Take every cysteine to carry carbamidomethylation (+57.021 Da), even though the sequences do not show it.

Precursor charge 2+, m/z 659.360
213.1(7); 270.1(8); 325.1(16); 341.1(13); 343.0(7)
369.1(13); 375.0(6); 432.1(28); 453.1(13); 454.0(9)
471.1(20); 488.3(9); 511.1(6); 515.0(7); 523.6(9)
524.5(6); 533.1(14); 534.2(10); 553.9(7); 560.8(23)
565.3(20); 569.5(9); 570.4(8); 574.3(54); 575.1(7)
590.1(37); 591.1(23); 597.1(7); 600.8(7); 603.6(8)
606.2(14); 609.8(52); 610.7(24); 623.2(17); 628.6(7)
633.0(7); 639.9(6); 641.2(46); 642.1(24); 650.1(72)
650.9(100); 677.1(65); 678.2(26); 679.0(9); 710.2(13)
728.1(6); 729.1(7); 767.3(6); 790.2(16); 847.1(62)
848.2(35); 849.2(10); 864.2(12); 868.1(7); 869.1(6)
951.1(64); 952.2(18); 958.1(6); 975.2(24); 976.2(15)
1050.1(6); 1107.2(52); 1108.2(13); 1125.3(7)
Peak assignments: y3 (375.0), y4 (432.1), y5 (533.1), y6 (590.1), y7 (677.1), y8 (790.2), y9 (847.1), y10 (975.2), y10²⁺ (488.3), y11²⁺ (523.6), y12²⁺ (574.3), y13²⁺ (609.8), b4 (343.0), b5 (471.1), b7 (641.2), b8 (728.1), y2-H2O (270.1), y13-H2O²⁺ (600.8), b4-H2O (325.1), b5-H2O (453.1), b6-NH3 (511.1), b7-H2O (623.2), b8-H2O (710.2), b9-H2O (767.3), b10-H2O (868.1), b13-H2O (1125.3), precursor-H2O²⁺ (650.1), b7 13C (642.1), y7 13C (678.2), y9 13C (848.2), y10 13C (976.2)
Candidate: VATAQGLSGTGSLR (confidence 99%)
PTMs: none; Molecular formula: C54H96N18O20; Monoisotopic mass: 1316.7048 Da; Cleavages seen: 11 of 13; Neutral mass: 1316.705 Da; Residues whose order the peaks leave open: S12-R14

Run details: The digest was prepared with trypsin. Precursors were fragmented using CID. Fragments were measured at unit resolution, so match them within 0.5 m/z.